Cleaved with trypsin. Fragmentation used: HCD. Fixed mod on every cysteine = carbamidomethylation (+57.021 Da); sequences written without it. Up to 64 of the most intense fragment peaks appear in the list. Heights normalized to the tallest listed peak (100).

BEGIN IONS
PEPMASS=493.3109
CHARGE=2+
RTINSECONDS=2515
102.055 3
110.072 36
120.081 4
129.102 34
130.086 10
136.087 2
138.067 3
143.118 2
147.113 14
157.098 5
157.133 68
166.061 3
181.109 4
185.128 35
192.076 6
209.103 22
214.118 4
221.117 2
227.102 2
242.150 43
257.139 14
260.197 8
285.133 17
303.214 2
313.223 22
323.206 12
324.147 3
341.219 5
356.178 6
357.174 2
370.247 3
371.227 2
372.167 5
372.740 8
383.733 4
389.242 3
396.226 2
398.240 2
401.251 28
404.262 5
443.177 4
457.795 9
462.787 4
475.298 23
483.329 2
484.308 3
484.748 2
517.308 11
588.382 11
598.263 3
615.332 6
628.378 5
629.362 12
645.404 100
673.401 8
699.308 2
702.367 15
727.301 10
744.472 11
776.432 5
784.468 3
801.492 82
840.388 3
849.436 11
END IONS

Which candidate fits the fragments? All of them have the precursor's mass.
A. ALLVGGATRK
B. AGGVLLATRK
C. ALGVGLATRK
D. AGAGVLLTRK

Candidate C. A count of matched b and y ions gives 8 for A, 7 for B, 16 for C and 4 for D.

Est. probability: 99%
Annotation: 129.10 (y1-H2O), 130.09 (y1-NH3), 147.11 (y1), 157.10 (internal-GV), 157.13 (a2), 185.13 (b2), 214.12 (internal-GVG), 242.15 (b3), 303.21 (y2), 313.22 (a4), 323.21 (y6++), 341.22 (b4), 370.25 (a5), 372.74 (y7++), 398.24 (b5), 401.25 (y8++), 404.26 (y3), 457.80 (y9++), 475.30 (y4), 484.31 (precursor-H2O++), 588.38 (y5), 628.38 (y6-NH3), 645.40 (y6), 744.47 (y7), 784.47 (y8-NH3), 801.49 (y8)
Likely interfering peptide: HFSPEELK/2 at m/z 493.75, with 260.20 (y2), 285.13 (b2), 372.17 (b3), 389.24 (y3), 598.26 (b5), 615.33 (y5), 702.37 (y6), 727.30 (b6), 840.39 (b7), 849.44 (y7)